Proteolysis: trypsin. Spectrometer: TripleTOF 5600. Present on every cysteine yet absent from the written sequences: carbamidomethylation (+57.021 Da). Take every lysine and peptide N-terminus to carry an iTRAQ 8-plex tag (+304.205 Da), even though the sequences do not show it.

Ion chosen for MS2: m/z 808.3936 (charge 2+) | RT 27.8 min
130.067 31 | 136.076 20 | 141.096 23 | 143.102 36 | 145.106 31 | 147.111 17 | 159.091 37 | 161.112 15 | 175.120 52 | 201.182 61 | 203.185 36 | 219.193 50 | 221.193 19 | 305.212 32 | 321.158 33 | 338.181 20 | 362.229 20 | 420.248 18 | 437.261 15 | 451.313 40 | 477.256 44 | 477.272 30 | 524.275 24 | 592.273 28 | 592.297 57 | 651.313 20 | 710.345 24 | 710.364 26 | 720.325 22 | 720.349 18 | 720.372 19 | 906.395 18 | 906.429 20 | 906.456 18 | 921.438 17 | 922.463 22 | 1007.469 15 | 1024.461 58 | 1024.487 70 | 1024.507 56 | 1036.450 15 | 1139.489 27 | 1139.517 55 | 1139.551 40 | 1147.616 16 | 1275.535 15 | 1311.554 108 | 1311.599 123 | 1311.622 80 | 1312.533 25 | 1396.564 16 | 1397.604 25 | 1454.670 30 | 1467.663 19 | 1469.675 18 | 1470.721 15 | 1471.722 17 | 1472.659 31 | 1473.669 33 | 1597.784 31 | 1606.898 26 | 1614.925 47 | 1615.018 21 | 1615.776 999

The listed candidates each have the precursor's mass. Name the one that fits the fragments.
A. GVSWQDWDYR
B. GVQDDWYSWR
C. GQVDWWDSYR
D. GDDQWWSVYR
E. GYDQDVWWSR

(D)
b and y ions that find a matching peak: 3 for A, 2 for B, 3 for C, 11 for D and 2 for E.

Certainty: 0.99
Ion assignments: immonium Y (136.076) | immonium W (159.091) | y1 (175.120) | cleaved tag (305.212) | y2-NH3 (321.158) | y2 (338.181) | b1 (362.229) | b2 (477.256) | y4 (524.275) | b3 (592.297) | y5 (710.364) | b4 (720.349) | b5 (906.429) | y7-NH3 (1007.469) | y7 (1024.507) | y8 (1139.517) | parent (1615.776)